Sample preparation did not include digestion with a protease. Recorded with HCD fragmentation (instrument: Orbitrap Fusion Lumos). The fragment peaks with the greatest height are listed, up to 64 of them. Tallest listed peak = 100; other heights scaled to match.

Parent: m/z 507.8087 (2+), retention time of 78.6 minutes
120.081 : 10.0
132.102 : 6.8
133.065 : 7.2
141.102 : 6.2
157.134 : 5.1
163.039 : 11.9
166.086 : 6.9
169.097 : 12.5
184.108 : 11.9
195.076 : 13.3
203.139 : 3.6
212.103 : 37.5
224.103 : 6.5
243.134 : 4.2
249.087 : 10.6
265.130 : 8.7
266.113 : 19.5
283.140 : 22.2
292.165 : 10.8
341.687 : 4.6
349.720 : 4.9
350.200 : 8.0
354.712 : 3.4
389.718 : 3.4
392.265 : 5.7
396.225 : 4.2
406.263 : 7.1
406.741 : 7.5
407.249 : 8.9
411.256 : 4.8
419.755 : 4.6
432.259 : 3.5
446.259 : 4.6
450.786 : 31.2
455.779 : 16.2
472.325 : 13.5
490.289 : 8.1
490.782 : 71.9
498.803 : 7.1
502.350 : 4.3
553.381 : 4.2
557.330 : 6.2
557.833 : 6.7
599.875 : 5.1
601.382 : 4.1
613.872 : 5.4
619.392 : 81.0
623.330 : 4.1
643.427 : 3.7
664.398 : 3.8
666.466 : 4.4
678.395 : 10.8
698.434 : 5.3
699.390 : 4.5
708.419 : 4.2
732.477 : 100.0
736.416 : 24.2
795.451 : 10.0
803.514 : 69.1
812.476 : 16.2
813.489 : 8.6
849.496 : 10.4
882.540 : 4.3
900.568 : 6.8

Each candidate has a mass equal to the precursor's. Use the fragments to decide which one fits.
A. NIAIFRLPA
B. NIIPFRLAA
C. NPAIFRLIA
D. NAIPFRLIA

Final answer: C, NPAIFRLIA.

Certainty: secure
Fragment assignments: 120.081: imm. F | 141.102: internal PA-CO | 169.097: internal PA | 184.108: a2+ | 195.076: b2-NH3+ | 203.139: y2+ | 212.103: b2+ | 265.130: b3-H2O+ | 266.113: b3-NH3+ | 283.140: b3+ | 341.687: b6-NH3++ | 350.200: b6++ | 396.225: b4+ | 406.741: b7++ | 450.786: y8++ | 472.325: y4+ | 498.803: p-H2O++ | 619.392: y5+ | 698.434: internal PAIFRL | 699.390: b6+ | 732.477: y6+ | 795.451: b7-NH3+ | 803.514: y7+ | 812.476: b7+ | 900.568: y8+